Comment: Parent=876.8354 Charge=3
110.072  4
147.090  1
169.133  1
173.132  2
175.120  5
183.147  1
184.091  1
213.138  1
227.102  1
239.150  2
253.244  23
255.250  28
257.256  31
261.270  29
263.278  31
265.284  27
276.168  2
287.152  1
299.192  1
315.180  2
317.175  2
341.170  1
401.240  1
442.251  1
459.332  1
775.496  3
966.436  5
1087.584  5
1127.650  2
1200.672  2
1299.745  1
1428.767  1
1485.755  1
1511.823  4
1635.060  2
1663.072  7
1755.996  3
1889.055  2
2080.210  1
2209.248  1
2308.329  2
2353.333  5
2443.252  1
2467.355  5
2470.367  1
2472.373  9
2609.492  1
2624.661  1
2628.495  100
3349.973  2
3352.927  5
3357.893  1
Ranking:
1. [TMTpro]-AVITSLLDK[TMTpro]IPEMFADTR (prob. 0.90)
Precursor mass error: -0.4 ppm; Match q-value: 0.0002; Precursor neutral mass: 2627.484 Da; Residues the ladder does not order: A1-D8, P11-D16
Peak annotations:
110.072  4 ?
147.090  1 ?
169.133  1 ?
173.132  2 ?
175.120  5 y1
183.147  1 ?
184.091  1 ?
213.138  1 ?
227.102  1 ?
239.150  2 ?
253.244  23 ?
255.250  28 ?
257.256  31 ?
261.270  29 ?
263.278  31 ?
265.284  27 ?
276.168  2 y2
287.152  1 ?
299.192  1 ?
315.180  2 ?
317.175  2 ?
341.170  1 ?
401.240  1 ?
442.251  1 ?
459.332  1 ?
775.496  3 b9^2
966.436  5 y8
1087.584  5 ?
1127.650  2 ?
1200.672  2 ?
1299.745  1 ?
1428.767  1 ?
1485.755  1 ?
1511.823  4 y10
1635.060  2 ?
1663.072  7 b10
1755.996  3 ?
1889.055  2 ?
2080.210  1 ?
2209.248  1 ?
2308.329  2 ?
2353.333  5 b16
2443.252  1 ?
2467.355  5 ?
2470.367  1 ?
2472.373  9 ?
2609.492  1 ?
2624.661  1 ?
2628.495  100 precursor
3349.973  2 ?
3352.927  5 ?
3357.893  1 ?

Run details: The sample is from Cricetulus griseus. Protein digestion was performed with trypsin. These spectra were measured on timsTOF Pro.